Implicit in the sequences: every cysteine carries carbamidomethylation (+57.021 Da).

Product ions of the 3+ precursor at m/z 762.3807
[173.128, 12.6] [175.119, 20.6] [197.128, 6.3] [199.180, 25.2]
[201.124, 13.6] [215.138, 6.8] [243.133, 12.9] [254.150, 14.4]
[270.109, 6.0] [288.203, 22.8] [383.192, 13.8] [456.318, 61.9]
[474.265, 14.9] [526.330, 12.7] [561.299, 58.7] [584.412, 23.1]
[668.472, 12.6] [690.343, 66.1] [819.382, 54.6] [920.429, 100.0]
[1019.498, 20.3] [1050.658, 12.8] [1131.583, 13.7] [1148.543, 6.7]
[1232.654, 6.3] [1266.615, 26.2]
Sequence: GTLELNVHSSVEVTEESGELR
Est. probability: 0.90
PTMs: none
Calculated mass: 2284.1183 Da
Explained intensity: 73%
Protein: Large ribosomal subunit protein uL6 (rplF, Q88QM0)
Position in protein: 31-51
Precursor neutral mass: 2284.120 Da
Residues the ladder does not order: G1-V11, G18-E19
Annotation: 175.12 -> y1, 288.20 -> y2, 474.27 -> y4, 561.30 -> y5, 690.34 -> y6, 819.38 -> y7, 920.43 -> y8, 1019.50 -> y9, 1148.54 -> y10, 1266.62 -> b12, 254.15 -> b3-H2O, 383.19 -> b4-H2O, 173.13 -> internal VT-CO, 197.13 -> internal TL-H2O, 201.12 -> internal VT, 215.14 -> internal TL, 243.13 -> internal LE

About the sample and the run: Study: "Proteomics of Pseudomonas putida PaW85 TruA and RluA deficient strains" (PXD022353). The sample comes from Pseudomonas putida KT2440. Recorded for this sample: strain: PaW85 (KT2440 isogenic); material: whole cells; genotype: truA deletion; medium: M9 glucose + casamino acids; time: mid-log phase. Protease used: trypsin. What were the spectra measured on? LTQ Orbitrap XL.